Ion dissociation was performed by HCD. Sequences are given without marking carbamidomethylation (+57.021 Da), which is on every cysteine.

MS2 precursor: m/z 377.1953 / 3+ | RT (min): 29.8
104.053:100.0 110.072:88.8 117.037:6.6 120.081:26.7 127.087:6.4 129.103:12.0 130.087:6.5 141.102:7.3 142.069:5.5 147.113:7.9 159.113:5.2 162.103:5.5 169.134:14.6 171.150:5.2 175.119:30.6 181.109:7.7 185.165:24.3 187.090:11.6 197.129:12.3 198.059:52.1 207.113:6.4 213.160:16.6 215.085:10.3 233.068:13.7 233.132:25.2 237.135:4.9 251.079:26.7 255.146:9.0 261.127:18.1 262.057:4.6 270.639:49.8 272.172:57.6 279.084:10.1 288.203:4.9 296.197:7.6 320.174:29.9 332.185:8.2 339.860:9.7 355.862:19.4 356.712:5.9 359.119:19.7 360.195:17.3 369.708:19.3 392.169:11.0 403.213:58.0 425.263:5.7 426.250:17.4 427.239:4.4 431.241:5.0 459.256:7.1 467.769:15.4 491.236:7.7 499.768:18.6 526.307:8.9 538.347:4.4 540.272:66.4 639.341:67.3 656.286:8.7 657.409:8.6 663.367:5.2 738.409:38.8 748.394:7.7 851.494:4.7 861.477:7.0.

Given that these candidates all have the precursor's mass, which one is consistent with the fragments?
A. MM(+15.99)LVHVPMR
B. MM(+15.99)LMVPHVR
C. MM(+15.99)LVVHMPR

MM(+15.99)LVVHMPR, labeled C.

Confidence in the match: 95%
Ion assignments: imm. M (104.053); imm. H (110.072); y5 (639.341); y4 (540.272); y3 (403.213); y2 (272.172); y4^2 (270.639); y6 (738.409); y1 (175.119); y5^2 (320.174); M(+15.99)L-CO internal (233.132); LV-CO internal (185.165); precursor-CH4SO^3 (355.862); y6^2 (369.708); y8^2 (499.768); M(+15.99)L internal (261.127); y7^2 (426.250); M(+15.99)LV internal (360.195); LV internal (213.160); y8-CH4SO^2 (467.769); b3 (392.169); b2-CH4SO (215.085); b2 (279.084); y2-NH3 (255.146); b5-CH4SO (526.307); b4 (491.236); b6-CH4SO (663.367); VH internal (237.135); y7 (851.494); b4-CH4SO (427.239)